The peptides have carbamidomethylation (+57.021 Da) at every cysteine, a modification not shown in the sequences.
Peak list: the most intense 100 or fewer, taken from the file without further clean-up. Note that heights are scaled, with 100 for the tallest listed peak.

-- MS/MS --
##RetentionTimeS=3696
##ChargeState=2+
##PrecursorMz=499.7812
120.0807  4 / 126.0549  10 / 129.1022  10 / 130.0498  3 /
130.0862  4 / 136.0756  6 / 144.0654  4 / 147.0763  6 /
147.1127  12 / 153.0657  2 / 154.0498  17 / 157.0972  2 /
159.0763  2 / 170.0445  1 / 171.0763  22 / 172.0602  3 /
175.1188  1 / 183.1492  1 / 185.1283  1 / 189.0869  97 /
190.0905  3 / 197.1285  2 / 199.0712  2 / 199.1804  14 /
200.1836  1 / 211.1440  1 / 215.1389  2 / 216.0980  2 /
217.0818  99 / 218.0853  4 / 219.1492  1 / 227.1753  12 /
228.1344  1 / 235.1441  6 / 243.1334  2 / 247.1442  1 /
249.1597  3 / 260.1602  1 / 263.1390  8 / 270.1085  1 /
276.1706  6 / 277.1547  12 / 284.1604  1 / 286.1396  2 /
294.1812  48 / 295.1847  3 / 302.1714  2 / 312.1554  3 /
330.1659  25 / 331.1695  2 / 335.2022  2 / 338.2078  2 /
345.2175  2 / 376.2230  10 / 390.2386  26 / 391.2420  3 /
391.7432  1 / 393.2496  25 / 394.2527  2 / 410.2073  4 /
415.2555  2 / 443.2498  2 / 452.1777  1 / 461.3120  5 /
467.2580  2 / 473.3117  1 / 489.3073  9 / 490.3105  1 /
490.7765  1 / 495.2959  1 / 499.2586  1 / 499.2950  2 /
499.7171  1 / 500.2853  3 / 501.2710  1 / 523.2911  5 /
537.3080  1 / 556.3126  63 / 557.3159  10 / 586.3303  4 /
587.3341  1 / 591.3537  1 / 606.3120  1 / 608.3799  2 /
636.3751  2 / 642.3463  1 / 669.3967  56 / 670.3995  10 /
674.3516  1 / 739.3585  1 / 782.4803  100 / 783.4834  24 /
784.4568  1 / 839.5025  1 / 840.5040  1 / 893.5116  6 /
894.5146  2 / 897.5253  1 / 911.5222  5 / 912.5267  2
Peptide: SELIYVFK
Confidence: confident, 99%
Lower-ranked matches: -
Modifications: none | Explained intensity: 85% | Bonds covered: 7 of 7 | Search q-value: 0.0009 | From protein: MICAL-like protein 1 (MICALL1, Q8N3F8) | Taxon: Homo sapiens | Precursor neutral mass: 997.548 Da | Termini: one end was not made by the enzyme | Order not fixed by the main ion series: none
Assigned peaks:
ion	m/z
y_1	147.1127
y_2	294.1812
y_3	393.2496
y_4	556.3126
y_5	669.3967
y_5++	335.2022
y_6	782.4803
y_7	911.5222
b_2	217.0818
b_3	330.1659
b_4	443.2498
b_5	606.3120
y_1-H2O	129.1022
y_1-NH3	130.0862
y_2-H2O	276.1706
y_2-NH3	277.1547
y_3-NH3	376.2230
y_7-H2O	893.5116
b_2-H2O	199.0712
b_3-H2O	312.1554
a_2	189.0869
a_3	302.1714
a_4	415.2555
p-H2O++	490.7765
int. LI-CO	199.1804
int. EL-CO	215.1389
int. VF-CO	219.1492
int. LI	227.1753
int. YV-CO	235.1441
int. EL	243.1334
int. VF	247.1442
int. YV	263.1390
int. LIY	390.2386
int. YVF	410.2073
int. LIYV	489.3073
int. IYVF	523.2911
Imm-F	120.0807
Imm-Y	136.0756
a_2 iso1	190.0905
int. LI-CO iso1	200.1836
b_2 iso1	218.0853
y_2 iso1	295.1847
b_3 iso1	331.1695
int. LIY iso1	391.2420
y_3 iso1	394.2527
int. LIYV iso1	490.3105
y_4 iso1	557.3159
y_5 iso1	670.3995
y_6 iso1	783.4834
y_7-H2O iso1	894.5146
y_7 iso1	912.5267

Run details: The sample was prepared from Homo sapiens. Recorded for this sample: strain: U2OS; material: cells; genotype: overexpression of TMEM55B-GFP; extract: GFP immunoprecipitation, gel bands. The protease used was trypsin. Acquired on Orbitrap Fusion Lumos with HCD.